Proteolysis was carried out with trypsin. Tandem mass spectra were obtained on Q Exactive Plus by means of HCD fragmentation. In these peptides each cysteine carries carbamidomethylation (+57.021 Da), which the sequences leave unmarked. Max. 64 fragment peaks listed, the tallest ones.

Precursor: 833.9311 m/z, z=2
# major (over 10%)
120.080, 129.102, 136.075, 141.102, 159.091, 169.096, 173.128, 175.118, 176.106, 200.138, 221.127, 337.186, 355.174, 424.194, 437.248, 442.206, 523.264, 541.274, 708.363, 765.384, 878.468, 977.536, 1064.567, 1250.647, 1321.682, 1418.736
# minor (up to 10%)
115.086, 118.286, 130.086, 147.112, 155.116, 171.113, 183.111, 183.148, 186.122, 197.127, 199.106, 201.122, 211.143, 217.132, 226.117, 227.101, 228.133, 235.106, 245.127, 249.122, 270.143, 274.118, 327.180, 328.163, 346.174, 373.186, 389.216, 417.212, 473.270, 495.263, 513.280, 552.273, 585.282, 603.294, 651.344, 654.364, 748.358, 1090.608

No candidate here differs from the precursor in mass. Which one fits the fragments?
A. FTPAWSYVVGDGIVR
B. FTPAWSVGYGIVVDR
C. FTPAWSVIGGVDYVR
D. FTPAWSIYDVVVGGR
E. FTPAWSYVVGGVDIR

Choose C, FTPAWSVIGGVDYVR. b and y ion matches: 10 for A, 12 for B, 16 for C, 10 for D and 10 for E.

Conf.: 99%
Annotated peaks:
878.47,y_8
765.38,y_7
1064.57,y_10
1250.65,y_11
977.54,y_9
159.09,imm(W)
169.10,int PA
355.17,int PAW
437.25,y_3
120.08,imm(F)
708.36,y_6
1418.74,y_13
141.10,int PA-CO
442.21,int PAWS
221.13,a_2
175.12,y_1
1321.68,y_12
541.27,int PAWSV
136.08,imm(Y)
228.13,int IGG
249.12,b_2
552.27,y_4
328.16,b_3-H2O
417.21,b_4
585.28,b_5-H2O
373.19,int WSV
270.14,int TPA
199.11,int TP
651.34,y_5
171.11,int IG
274.12,int WS
748.36,y_7-NH3
603.29,b_5
346.17,b_3
389.22,a_4